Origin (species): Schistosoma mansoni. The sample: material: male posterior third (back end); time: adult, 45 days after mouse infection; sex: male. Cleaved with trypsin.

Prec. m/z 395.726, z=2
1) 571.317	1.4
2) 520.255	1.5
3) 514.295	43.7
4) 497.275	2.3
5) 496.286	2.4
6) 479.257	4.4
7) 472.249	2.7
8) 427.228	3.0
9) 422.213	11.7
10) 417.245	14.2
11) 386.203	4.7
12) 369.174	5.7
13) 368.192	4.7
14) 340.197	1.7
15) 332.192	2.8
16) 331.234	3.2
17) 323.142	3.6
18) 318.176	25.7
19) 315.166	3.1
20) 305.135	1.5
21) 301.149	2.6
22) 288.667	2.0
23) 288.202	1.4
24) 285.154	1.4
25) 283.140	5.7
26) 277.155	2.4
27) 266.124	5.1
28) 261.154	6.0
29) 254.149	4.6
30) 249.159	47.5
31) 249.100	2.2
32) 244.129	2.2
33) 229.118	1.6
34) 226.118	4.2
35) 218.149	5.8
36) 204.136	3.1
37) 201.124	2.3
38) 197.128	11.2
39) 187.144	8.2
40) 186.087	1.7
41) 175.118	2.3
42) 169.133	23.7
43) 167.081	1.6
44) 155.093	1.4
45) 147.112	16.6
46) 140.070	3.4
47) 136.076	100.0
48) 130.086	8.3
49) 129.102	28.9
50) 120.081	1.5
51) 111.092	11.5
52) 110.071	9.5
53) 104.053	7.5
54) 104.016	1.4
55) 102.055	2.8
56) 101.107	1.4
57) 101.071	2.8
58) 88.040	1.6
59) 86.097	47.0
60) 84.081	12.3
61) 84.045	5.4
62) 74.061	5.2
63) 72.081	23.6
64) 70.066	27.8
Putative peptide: YLPVGNK [0.99]
Mods: none | Explained intensity: 75% | Bonds covered: 5 of 6 | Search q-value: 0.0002 | Measured neutral mass: 789.437 Da
Ions assigned: 70.066 imm(P); 72.081 imm(V); 84.081 imm(K-NH3); 86.097 imm(L/I); 101.107 imm(K); 129.102 y1-H2O; 130.086 y1-NH3; 136.076 imm(Y); 147.112 y1; 169.133 PV-CO internal; 197.128 PV internal; 244.129 y2-NH3; 249.159 a2; 254.149 PVG internal; 261.154 y2; 277.155 b2; 301.149 y3-NH3; 318.176 y3; 368.192 PVGN internal; 417.245 y4; 497.275 y5-NH3; 514.295 y5